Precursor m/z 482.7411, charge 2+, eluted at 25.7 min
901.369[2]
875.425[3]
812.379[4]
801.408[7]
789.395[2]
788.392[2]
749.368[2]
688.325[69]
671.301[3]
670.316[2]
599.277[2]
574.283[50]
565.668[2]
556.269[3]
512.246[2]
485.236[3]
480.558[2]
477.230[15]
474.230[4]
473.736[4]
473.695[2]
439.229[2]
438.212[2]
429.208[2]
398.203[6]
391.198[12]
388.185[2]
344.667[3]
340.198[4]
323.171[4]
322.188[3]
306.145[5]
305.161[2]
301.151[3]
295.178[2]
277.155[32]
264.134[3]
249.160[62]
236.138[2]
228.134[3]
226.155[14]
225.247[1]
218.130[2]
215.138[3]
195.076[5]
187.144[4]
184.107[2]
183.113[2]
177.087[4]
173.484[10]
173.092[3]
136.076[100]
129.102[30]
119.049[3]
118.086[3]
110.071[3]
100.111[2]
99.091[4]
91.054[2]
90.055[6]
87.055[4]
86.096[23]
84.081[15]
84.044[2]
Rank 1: YLNPKGDSA, very strong
Mods: none | Error: +1.5 ppm | Intensity explained: 79% | Cleavages seen: 6 of 8 | Protein: Condensin complex subunit 1 (NCAPD2, Q15021) | Species: Homo sapiens | Neutral mass: 963.468 Da
Fragment matches: immonium K-NH3 at 84.081, immonium L/I at 86.096, immonium N at 87.055, y1 at 90.055, immonium Y at 136.076, y2 at 177.087, PK internal at 226.155, LN internal at 228.134, a2 at 249.160, b2 at 277.155, KGD internal at 301.151, NPK internal at 340.198, y7++ at 344.667, KGDS internal at 388.185, b3 at 391.198, PKGD internal at 398.203, b8-H2O++ at 429.208, b8++ at 438.212, prec-H2O++ at 473.736, prec-NH3++ at 474.230, y5 at 477.230, PKGDS internal at 485.236, y6-H2O at 556.269, y6 at 574.283, y7-H2O at 670.316, y7-NH3 at 671.301, y7 at 688.325, b7 at 788.392, y8 at 801.408, b8 at 875.425

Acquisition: The sample analysed here came from Homo sapiens. The sample: run type: fraction series; strain: SK-N-MC expressing HLA-A*02:01; material: cells; health: Ewing sarcoma; treatment: interferon gamma; dose: 100 IU/mL; time: 24 h; extract: HLA class I peptides (bb7.2 immunoprecipitation); fraction: 9. No protease step here; the peptides were measured undigested. Run on Orbitrap Fusion, fragmented with HCD.